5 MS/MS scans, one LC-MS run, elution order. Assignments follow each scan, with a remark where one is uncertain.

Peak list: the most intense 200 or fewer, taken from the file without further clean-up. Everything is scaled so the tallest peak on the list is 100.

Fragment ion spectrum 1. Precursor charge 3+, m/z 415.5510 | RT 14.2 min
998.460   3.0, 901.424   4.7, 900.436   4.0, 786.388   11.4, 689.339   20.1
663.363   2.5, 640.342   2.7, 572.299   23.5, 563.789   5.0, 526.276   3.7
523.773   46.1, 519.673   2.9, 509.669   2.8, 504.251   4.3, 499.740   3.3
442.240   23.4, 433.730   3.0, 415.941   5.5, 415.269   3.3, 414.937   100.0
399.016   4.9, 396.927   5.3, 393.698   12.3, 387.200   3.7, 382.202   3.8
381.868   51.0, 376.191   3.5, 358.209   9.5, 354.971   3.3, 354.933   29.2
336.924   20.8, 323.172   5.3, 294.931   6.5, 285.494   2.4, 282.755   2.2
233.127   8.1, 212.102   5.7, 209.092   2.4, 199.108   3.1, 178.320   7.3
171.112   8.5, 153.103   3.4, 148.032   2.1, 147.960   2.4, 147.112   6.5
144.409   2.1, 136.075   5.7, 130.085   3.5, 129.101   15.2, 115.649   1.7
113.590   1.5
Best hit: TPYSRPANPNK (prob. 95%)
Chemical formula: C54H85N17O17 | Matched intensity: 41%
Ions assigned: y1-H2O at 129.10, y1-NH3 at 130.09, Imm-Y at 136.08, y1 at 147.11, a2 at 171.11, b2 at 199.11, y3 at 358.21, y10 3+ at 381.87, y10 3+ isotope at 382.20, b7 2+ at 387.20, y8-NH3 2+ at 433.73, y8 2+ at 442.24, y9 2+ at 523.77, y10-NH3 2+ at 563.79, y10 2+ at 572.30, y6 at 640.34

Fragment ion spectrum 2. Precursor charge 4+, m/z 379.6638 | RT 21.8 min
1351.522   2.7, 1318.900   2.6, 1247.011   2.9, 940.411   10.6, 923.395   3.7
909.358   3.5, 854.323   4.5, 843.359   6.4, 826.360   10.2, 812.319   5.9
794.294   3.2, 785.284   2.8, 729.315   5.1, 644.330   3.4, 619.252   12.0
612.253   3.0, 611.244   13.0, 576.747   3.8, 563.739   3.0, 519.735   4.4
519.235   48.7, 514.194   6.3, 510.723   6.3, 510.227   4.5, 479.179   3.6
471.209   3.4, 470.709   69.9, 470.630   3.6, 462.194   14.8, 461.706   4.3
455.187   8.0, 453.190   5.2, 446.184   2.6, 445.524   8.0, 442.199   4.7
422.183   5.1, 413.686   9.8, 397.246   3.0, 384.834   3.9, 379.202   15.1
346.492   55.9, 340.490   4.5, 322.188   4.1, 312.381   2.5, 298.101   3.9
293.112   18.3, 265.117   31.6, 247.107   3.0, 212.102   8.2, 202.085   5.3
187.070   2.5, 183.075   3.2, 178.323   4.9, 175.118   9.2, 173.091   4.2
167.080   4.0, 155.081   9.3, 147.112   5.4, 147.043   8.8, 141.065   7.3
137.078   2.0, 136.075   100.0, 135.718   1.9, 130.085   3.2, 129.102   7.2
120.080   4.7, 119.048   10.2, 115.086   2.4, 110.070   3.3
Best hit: no confident match

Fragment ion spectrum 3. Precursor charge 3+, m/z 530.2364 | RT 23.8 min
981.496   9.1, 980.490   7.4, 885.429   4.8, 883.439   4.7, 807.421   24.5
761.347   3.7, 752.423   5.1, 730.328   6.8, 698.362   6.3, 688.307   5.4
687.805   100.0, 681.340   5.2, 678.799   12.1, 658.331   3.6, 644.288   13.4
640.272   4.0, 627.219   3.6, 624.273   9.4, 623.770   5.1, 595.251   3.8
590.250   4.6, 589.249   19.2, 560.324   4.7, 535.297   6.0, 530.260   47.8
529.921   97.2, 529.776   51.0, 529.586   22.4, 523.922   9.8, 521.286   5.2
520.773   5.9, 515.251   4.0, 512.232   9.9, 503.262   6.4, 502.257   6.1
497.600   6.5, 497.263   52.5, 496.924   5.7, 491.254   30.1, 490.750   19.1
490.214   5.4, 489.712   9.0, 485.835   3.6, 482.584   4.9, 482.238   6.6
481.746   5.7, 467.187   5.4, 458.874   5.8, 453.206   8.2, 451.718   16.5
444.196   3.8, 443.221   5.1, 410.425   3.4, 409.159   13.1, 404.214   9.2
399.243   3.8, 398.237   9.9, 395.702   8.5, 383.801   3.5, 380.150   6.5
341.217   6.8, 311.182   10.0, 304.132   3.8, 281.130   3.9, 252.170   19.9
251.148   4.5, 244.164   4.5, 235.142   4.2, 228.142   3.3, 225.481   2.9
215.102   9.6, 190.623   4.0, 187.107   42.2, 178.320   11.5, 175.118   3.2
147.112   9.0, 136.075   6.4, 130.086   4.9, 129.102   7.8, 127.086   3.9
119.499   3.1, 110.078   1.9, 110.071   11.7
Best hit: DVSGETDHFTTHSR (prob. 35%); another sequence or form (prob. 65%)
Ions assigned: Imm-H at 110.07, y1 at 175.12, a2 at 187.11, b2 at 215.10, y7 2+ at 443.22, y12 3+ at 458.87, b6 at 589.25, b6 isotope at 590.25, y11 2+ at 644.29, y12-H2O 2+ at 678.80, y12 2+ at 687.81, y12 2+ isotope at 688.31, y7 at 885.43

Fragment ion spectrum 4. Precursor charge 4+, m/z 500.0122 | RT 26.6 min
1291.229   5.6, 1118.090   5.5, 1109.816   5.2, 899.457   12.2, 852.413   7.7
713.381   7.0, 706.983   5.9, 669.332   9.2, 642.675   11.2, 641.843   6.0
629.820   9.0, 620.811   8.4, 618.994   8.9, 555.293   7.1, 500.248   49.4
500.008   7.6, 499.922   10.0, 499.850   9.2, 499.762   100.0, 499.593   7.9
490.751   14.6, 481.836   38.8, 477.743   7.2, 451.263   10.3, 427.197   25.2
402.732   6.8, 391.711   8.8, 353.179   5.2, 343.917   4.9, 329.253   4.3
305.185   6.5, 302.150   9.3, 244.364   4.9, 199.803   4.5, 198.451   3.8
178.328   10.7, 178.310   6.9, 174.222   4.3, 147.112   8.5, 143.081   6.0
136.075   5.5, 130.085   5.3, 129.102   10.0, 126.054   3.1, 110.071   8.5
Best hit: unknown

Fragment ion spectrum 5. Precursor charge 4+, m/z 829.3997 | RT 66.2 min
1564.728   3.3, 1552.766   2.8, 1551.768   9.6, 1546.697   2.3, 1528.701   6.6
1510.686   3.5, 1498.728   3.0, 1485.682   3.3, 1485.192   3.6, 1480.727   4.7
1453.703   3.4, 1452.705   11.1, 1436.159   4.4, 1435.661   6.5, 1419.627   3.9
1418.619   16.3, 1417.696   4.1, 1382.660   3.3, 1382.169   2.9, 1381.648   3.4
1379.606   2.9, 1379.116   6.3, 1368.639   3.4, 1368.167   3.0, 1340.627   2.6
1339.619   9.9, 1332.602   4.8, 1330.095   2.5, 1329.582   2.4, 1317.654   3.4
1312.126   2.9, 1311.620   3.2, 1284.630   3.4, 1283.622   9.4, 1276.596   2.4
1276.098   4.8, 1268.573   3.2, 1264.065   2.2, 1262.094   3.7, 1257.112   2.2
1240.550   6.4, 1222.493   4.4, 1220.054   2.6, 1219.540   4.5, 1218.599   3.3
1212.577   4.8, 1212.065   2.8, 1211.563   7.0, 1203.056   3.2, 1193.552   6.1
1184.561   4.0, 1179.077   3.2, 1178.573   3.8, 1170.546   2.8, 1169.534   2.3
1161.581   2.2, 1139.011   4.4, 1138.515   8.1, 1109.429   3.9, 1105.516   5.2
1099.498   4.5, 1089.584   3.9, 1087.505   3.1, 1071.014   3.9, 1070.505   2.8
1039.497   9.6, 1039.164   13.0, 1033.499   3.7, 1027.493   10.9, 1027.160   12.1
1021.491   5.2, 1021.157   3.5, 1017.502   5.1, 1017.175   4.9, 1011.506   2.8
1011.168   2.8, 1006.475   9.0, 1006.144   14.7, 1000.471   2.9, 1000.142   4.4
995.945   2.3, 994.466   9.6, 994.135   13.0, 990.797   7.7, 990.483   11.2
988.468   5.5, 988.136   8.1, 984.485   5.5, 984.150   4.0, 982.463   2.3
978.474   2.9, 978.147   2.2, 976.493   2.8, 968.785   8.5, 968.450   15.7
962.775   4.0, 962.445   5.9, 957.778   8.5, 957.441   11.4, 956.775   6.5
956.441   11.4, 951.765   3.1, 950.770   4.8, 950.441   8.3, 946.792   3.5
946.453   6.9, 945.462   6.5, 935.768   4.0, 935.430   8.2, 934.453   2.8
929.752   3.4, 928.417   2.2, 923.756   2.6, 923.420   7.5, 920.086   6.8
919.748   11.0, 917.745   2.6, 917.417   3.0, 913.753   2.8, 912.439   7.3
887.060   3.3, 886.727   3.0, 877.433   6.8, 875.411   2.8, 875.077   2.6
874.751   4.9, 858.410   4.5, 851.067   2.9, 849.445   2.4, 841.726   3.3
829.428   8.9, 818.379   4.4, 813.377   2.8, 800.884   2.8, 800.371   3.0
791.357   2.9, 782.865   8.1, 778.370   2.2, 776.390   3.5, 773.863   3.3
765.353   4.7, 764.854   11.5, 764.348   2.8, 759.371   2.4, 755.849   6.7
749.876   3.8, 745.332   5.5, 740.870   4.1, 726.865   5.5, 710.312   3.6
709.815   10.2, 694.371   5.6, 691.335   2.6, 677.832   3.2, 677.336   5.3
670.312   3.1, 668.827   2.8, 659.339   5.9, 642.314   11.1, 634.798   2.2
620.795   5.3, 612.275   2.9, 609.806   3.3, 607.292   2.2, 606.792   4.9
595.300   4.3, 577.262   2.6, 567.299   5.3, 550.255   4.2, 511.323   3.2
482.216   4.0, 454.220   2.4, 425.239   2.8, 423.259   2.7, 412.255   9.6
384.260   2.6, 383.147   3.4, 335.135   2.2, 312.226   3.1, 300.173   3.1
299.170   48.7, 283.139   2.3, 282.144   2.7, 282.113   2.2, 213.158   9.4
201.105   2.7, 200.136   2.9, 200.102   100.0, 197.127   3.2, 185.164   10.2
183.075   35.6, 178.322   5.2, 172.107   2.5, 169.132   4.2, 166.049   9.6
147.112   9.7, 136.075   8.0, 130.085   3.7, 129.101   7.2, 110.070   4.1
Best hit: unassigned

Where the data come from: Organisms in this study: Yarrowia lipolytica and Rhodotorula toruloides. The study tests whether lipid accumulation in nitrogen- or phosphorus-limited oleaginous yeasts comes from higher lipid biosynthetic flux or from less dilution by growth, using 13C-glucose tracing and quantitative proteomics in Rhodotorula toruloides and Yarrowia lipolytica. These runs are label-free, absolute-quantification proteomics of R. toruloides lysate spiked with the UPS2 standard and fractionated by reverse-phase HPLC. The sample was digested using trypsin. These are HCD spectra.